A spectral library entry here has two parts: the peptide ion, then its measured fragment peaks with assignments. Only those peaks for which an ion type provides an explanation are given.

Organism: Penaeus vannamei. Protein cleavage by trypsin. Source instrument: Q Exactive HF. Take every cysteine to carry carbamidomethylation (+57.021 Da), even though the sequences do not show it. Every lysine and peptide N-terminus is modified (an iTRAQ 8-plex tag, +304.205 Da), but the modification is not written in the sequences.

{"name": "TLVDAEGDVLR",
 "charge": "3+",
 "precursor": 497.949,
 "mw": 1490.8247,
 "masses": [102.0551, 175.1190, 288.2025, 387.2719, 406.2577, 501.3309, 519.3416, 559.3194, 688.3624, 733.4370, 759.4012, 874.4238],
 "heights": [36, 99, 27, 57, 68, 31, 100, 92, 38, 55, 33, 51],
 "ion": ["imm E", "y1", "y2", "y3", "b1", "b2-H2O", "b2", "y5", "y6", "b4", "y7", "y8"]}
Confidence: firm, 99%